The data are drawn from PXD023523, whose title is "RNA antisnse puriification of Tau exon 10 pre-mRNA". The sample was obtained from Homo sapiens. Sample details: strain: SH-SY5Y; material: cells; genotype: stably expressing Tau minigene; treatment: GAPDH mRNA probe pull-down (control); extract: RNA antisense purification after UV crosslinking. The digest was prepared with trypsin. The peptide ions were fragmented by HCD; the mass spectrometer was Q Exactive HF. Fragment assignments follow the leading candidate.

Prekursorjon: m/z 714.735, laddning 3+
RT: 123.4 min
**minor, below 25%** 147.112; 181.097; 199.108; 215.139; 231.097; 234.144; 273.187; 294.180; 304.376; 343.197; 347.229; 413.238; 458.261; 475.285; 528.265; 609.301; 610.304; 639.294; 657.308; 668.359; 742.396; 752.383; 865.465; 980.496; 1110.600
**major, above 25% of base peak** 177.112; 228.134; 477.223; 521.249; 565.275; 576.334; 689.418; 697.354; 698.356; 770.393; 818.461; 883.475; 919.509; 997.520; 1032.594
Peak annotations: 147.112 -> y1 +K, 234.144 -> y2 +S, 347.229 -> y3 +L, 475.285 -> y4 +Q, 576.334 -> y5 +T, 689.418 -> y6 +L, 818.461 -> y7 +E, 919.509 -> y8 +T, 1032.594 -> y9 +L, 199.108 -> b2 +PT, 413.238 -> b4 +LT, 528.265 -> b5 +D, 657.308 -> b6 +E, 770.393 -> b7 +L, 883.475 -> b8 +L, 997.520 -> b9 +N, 1110.600 -> b10 +I, 458.261 -> y4-NH3, 181.097 -> b2-H2O, 294.180 -> b3-H2O, 639.294 -> b6-H2O, 752.383 -> b7-H2O, 865.465 -> b8-H2O, 980.496 -> b9-NH3, 742.396 -> a7, 215.139 -> int(TL), 228.134 -> int(LN), 231.097 -> int(TE), 343.197 -> int(LTQ)
Proposed sequence: PTLTDELLNILTELTQLSK, almost certain, 99%
Modified residues: none
Chemical formula: C95H164N22O33
Theoretical neutral mass: 2141.1831 Da
Explained intensity: 71%
Backbone bonds with an ion: 16 of 18
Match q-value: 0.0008
Source protein: Acetyl-CoA carboxylase 1 (ACACA, Q13085)
Organism: Homo sapiens
Measured neutral mass: 2141.183 Da
Peptide ends: one end was not made by the enzyme
Order not fixed by the main ion series: P1-T2, L3-T4